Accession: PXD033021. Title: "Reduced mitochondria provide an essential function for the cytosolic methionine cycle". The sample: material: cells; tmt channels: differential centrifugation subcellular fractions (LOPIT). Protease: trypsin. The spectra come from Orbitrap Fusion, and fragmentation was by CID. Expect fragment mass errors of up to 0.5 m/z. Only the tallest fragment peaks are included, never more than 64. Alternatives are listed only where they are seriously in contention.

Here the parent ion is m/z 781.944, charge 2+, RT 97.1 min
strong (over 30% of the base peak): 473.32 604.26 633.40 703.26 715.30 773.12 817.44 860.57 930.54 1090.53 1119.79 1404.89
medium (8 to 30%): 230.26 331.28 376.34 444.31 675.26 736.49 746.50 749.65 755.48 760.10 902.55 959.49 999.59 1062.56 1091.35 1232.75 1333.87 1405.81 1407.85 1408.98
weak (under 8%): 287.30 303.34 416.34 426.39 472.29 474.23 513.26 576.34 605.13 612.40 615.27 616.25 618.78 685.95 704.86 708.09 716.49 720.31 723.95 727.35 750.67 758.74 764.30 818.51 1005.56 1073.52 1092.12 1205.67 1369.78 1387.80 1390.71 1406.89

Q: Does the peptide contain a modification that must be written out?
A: Yes: a TMT 6/10/11-plex tag on the N-terminus, carbamidomethylation on C3, carbamidomethylation on C7 and a TMT 6/10/11-plex tag on K9.

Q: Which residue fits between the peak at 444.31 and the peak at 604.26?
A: The spacing comes out at 159.95. That corresponds to cysteine (C) with carbamidomethylation, residue mass 160.03.

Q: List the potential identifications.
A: (+229.16)-TLC(+57.02)VNLC(+57.02)PK(+229.16) (confident)

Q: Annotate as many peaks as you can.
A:
- y2, 473.32
- precursor-H2O++, 773.12
- b7, 1090.53
- y5, 860.57
- b6, 930.54
- y7, 1119.79
- y3, 633.40
- b5, 817.44
- b3, 604.26
- b4, 703.26
- y4, 746.50
- b1, 331.28
- y8, 1232.75
- y6, 959.49
- y1, 376.34
- a7, 1062.56
- b2, 444.31
- a6, 902.55
- b7 13C, 1091.35
- a3, 576.34
- a1, 303.34
- b5 13C, 818.51
- a2, 416.34
- y3-NH3, 616.25
- y2 13C, 474.23
- b2-H2O, 426.39
- b7-NH3, 1073.52
- y3-H2O, 615.27
- b3 13C, 605.13

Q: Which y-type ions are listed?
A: y1, y2, y3, y4, y5, y6, y7 and y8.

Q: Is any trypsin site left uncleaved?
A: Zero missed sites.

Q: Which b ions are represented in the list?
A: b1, b2, b3, b4, b5, b6 and b7.